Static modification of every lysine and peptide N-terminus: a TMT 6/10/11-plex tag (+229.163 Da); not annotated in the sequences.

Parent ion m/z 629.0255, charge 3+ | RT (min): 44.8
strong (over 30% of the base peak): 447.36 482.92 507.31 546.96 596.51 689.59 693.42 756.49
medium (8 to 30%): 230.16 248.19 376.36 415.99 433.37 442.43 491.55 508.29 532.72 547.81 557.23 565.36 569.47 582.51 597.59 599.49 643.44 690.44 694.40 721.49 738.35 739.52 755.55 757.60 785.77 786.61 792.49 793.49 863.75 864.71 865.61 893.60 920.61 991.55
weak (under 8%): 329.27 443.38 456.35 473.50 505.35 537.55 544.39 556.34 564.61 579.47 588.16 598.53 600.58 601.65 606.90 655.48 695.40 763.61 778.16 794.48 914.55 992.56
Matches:
#1 QIATLHAQ[+0.9840]VADMK | 70%
#2 QIATLHAQVADMK as its M+1 isotope | 20%
The 1 Da shift has two readings: isotope or deamidation.
Protein: Myosin-9 (MYH9, P35579) | Organism: Homo sapiens | Measured neutral mass: 1884.055 Da
Peak labels, assuming the first: y4 = 693.42, b6²⁺ = 447.36, y2 = 507.31, b5 = 756.49, b7²⁺ = 482.92, y5 = 792.49, y1 = 376.36, y4 M+1 = 694.40, b12²⁺ or y12-H2O²⁺ = 755.55, y2 M+1 = 508.29, b5 M+1 = 757.60, b4 = 643.44, y5 M+1 = 793.49, y8²⁺ = 565.36, b6 = 893.60, y8-H2O²⁺ = 556.34

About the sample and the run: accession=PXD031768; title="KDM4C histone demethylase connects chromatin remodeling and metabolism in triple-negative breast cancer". The sample was sourced from Homo sapiens. Sample conditions: extract: KDM4C chromatin immunoprecipitation (RIME). Proteolysis was carried out with trypsin. The peptide ions were fragmented by CID; the mass spectrometer was LTQ Orbitrap Velos. Fragments were measured at unit resolution, so match them within 0.5 m/z.